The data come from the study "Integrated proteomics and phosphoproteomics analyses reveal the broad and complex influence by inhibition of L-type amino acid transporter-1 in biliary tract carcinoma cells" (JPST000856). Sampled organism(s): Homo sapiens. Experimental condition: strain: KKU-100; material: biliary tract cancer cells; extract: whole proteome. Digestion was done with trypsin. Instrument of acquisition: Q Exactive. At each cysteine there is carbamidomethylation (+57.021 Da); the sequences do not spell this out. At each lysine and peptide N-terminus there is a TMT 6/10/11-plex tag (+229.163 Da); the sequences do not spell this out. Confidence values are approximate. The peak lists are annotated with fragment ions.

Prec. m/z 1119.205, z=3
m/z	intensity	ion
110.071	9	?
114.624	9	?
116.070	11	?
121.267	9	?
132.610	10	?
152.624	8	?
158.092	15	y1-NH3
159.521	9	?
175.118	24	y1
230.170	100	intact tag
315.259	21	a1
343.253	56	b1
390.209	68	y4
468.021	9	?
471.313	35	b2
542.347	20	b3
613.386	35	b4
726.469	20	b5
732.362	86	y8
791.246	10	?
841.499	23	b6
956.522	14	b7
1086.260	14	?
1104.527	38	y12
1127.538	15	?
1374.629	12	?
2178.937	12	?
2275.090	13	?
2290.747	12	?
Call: LQAALDDEEAGGRPAMEPGNGSLDLGGDSAGR
Reliability: 0.90
Next best: none
Modified residues: only the fixed ones
Formula: C134[13C]4H224N41[15N]O53S
Calculated mass: 3354.5949 Da
Cleavages seen: 11 of 31
Source protein: Heterogeneous nuclear ribonucleoprotein U (HNRNPU, Q00839)
Position in protein: 38-69
Measured neutral mass: 3354.593 Da